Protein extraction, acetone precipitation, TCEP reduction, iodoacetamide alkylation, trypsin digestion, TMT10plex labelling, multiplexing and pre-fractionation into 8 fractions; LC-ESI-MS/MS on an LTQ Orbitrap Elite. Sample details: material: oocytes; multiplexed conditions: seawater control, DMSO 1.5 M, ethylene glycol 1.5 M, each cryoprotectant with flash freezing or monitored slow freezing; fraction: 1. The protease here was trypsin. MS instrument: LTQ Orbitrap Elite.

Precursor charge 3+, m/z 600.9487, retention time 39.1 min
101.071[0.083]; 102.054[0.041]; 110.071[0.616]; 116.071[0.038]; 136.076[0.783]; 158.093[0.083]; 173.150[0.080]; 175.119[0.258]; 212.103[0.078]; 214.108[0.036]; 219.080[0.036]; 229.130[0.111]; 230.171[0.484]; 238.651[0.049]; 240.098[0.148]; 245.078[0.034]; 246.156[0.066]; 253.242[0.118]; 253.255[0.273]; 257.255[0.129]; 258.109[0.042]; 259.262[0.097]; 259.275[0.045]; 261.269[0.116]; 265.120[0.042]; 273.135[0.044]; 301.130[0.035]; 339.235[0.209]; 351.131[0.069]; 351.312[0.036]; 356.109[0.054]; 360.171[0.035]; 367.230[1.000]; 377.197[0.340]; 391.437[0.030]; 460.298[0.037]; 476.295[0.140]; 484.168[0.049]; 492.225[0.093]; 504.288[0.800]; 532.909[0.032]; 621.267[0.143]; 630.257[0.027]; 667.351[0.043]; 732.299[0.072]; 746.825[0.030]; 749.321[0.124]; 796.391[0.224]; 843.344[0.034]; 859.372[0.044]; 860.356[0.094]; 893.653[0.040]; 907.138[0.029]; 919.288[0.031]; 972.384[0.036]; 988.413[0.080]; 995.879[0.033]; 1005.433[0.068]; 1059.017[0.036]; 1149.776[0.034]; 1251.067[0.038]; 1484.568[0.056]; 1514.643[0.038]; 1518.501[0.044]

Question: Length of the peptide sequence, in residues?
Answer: 12 residues.

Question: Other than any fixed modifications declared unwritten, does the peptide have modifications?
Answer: Yes - a TMT 6/10/11-plex tag on the N-terminus.

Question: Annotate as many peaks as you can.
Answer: 367.230 [b1+], 504.288 [b2+], 136.076 [imm. Y], 110.071 [imm. H], 230.171 [intact tag], 377.197 [y3+], 175.119 [y1+], 796.391 [b4+], 339.235 [a1+], 240.098 [internal EQ-H2O], 621.267 [y5+], 476.295 [a2+], 749.321 [y6+], 229.130 [y2-NH3+], 860.356 [y7-NH3+], 492.225 [y4+], 101.071 [imm. Q], 158.093 [y1-NH3+], 988.413 [y8-NH3+], 732.299 [y6-NH3+], 246.156 [y2+], 273.135 [internal HY-CO], 859.372 [y7-H2O+], 667.351 [b3+], 258.109 [internal EQ], 102.054 [imm. E], 360.171 [y3-NH3+], 301.130 [internal HY], 245.078 [internal ED]

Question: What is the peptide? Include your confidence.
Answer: (tmt)-HHYEQQQEDMAR - 99%

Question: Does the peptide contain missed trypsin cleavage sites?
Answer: None were missed.